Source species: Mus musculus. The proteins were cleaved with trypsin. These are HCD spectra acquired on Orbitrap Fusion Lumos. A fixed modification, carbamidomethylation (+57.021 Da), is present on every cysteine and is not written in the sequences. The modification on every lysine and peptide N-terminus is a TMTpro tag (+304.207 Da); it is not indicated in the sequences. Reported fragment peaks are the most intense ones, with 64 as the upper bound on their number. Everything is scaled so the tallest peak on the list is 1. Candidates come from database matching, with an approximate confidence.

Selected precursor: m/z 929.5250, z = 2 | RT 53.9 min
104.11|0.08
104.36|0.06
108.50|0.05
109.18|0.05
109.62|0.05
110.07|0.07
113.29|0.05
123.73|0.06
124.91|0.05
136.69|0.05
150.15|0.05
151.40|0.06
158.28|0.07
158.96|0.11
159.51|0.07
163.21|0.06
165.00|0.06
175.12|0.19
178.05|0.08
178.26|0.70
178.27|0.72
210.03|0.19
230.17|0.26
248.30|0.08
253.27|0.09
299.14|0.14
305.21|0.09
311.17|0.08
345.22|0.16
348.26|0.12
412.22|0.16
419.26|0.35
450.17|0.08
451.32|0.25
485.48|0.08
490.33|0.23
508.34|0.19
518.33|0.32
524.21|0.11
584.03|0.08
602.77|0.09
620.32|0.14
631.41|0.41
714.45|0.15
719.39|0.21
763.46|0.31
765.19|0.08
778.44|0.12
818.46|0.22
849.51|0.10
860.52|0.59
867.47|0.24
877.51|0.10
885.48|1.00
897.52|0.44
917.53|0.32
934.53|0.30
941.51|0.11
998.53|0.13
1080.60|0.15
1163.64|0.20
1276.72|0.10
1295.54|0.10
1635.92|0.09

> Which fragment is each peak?
451.32 y1+ +K; 508.34 y2+ +G; 763.46 y5+ +PGT; 860.52 y6+ +P; 917.53 y7+ +G; 1080.60 y8+ +Y; 419.26 b1+ +N; 518.33 b2+ +V; 631.41 b3+ +L; 778.44 b4+ +M(ox); 941.51 b5+ +Y; 998.53 b6+ +G; 1163.64 y9-CH4SO+; 1276.72 y10-CH4SO+; 877.51 b5-CH4SO+; 934.53 b6-CH4SO+; 490.33 a2+; 897.52 precursor-CH4SO++; 305.21 whole tag

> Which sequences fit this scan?
1. NVLM(ox)YGPPGTGK (very high, 99%)

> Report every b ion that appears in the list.
b1, b2, b3, b4, b5 and b6.

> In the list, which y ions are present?
y1, y2, y5, y6, y7 and y8.

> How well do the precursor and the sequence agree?
Taking 929.5231 as the calculated m/z, the error equals +2.1 ppm.